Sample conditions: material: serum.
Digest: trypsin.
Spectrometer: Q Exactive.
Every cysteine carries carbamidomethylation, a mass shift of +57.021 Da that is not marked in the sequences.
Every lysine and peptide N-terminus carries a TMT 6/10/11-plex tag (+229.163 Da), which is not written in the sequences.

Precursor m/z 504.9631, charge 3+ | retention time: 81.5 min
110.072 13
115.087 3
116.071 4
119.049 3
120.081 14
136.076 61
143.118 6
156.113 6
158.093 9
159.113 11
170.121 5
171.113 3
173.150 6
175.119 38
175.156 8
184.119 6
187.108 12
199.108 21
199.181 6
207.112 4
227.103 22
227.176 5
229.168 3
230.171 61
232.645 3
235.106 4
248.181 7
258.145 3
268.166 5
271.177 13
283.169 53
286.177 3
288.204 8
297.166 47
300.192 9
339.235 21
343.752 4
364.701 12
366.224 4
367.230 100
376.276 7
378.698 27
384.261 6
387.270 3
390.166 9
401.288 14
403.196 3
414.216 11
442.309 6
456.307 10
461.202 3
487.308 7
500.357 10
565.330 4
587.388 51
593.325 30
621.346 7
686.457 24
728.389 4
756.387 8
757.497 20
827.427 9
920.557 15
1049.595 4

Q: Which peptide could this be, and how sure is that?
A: HPEYAVSVLLR - 99%

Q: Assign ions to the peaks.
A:
immonium H: 110.07
immonium Y: 136.08
internal-AV-CO: 143.12
y1-NH3: 158.09
internal-VS-CO: 159.11
internal-AV: 171.11
y1: 175.12
b1^2: 184.12
internal-VS: 187.11
internal-PE-CO: 199.11
internal-LL-CO: 199.18
internal-YA-CO: 207.11
internal-PE: 227.10
internal-LL: 227.18
cleaved tag: 230.17
b2^2: 232.65
internal-YA: 235.11
internal-AVS: 258.15
internal-VSV-H2O: 268.17
y2-NH3: 271.18
internal-VSV: 286.18
y2: 288.20
b3^2: 297.17
internal-SVL: 300.19
a1: 339.24
b1: 367.23
b4^2: 378.70
y3-NH3: 384.26
internal-PEY: 390.17
y3: 401.29
b5^2: 414.22
internal-PEYA: 461.20
y4: 500.36
a3: 565.33
y5: 587.39
b3: 593.33
y6: 686.46
a4: 728.39
b4: 756.39
y7: 757.50
b5: 827.43
y8: 920.56
y9: 1049.60

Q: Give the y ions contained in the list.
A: y1, y2, y3, y4, y5, y6, y7, y8 and y9.

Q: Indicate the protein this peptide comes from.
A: Albumin (ALB, P02769), residues 361 to 371.